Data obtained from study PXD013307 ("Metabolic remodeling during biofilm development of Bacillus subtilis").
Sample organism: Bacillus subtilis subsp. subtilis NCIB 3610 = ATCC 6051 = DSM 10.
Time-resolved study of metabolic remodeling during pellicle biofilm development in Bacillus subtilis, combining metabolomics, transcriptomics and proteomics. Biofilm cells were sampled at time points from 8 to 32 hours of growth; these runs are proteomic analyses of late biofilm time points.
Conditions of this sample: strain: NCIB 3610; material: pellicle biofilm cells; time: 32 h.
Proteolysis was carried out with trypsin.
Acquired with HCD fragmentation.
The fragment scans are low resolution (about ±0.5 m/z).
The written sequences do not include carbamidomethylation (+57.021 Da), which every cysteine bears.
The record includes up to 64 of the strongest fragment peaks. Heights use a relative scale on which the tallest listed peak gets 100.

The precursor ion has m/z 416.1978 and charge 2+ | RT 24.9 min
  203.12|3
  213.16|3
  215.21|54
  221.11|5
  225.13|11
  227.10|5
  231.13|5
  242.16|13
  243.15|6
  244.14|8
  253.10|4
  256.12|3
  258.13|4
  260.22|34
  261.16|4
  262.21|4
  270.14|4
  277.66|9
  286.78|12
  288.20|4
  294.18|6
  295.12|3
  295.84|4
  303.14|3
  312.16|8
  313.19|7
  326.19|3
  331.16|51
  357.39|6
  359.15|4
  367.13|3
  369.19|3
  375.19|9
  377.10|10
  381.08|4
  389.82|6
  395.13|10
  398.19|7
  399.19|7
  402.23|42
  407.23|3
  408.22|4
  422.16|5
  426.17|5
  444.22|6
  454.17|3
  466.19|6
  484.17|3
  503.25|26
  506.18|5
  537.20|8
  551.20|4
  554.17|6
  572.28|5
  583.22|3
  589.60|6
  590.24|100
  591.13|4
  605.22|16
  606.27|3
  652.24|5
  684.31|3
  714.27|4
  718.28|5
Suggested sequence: AGGGYNHR
Match confidence: 90%
Formula: C34H50N14O11; Theoretical neutral mass: 830.3783 Da; Error: +3.2 ppm; Explained intensity: 8%; Cleavages seen: 2 of 7; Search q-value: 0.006; Observed mass: 830.381 Da
Fragment assignments:
* 503.25 = b6-NH3
* 225.13 = b4-H2O
* 312.16 = y2
* 426.17 = y3